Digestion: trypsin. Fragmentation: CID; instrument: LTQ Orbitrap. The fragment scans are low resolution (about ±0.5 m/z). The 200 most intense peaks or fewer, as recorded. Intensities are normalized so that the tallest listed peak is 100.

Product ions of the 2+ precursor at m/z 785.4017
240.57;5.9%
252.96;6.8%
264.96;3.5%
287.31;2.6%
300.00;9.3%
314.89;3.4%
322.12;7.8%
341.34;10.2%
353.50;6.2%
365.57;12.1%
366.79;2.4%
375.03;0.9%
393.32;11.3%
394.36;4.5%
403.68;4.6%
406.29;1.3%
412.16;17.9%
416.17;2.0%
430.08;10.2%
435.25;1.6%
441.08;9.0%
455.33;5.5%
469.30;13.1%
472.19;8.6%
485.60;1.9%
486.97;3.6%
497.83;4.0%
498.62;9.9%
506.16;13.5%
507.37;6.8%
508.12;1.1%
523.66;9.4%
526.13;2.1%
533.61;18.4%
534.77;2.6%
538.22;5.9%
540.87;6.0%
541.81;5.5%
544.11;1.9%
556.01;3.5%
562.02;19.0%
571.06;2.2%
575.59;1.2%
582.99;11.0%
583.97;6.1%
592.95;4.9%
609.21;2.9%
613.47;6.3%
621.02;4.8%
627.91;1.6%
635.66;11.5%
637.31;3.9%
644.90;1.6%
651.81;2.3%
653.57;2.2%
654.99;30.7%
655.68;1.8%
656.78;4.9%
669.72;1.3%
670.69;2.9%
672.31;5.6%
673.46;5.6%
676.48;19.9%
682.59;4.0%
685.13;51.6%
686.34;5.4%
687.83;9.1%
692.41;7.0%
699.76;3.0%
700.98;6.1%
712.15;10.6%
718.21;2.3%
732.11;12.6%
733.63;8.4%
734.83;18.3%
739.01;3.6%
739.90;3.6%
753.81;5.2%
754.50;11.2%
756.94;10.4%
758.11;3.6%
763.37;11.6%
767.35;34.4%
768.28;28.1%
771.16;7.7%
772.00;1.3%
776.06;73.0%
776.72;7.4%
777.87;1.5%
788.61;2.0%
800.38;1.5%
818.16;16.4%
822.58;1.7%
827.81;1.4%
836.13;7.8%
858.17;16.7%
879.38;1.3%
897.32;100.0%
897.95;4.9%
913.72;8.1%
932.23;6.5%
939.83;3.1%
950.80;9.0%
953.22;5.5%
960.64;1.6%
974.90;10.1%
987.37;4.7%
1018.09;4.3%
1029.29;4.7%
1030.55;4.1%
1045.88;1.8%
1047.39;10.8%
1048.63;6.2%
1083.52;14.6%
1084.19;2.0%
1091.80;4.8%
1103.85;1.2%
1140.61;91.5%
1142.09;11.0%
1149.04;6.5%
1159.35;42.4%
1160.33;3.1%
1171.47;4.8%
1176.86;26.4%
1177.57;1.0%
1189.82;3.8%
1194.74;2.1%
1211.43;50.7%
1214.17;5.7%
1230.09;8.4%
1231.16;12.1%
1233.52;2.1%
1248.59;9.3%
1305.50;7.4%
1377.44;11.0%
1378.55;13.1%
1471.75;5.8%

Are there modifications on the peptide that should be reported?
No modification to report.

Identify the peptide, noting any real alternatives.
1. SLGTAGWYNNIAFR - confident

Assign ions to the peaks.
322.12: y(2); 393.32: y(3); 412.16: b(5)-H2O; 430.08: b(5); 469.30: b(6)-H2O; 506.16: y(4); 673.46: b(7); 676.48: y(12)-H2O(2+); 685.13: y(12)(2+); 776.06: p-H2O(2+); 897.32: y(7); 1047.39: b(10)-NH3; 1083.52: y(8); 1140.61: y(9); 1159.35: b(11)-H2O; 1211.43: y(10); 1248.59: b(12); 1377.44: b(13)-H2O; 1378.55: b(13)-NH3

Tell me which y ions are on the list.
y2, y3, y4, y7, y8, y9, y10 and y12.

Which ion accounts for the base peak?
The ion at m/z 897.32 is y(7), corresponding to the last 7 residues (YNNIAFR), charge 1+.

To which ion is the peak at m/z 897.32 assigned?
The peak at m/z 897.32 is the ion y(7), which here means the last 7 residues (YNNIAFR), charge 1+.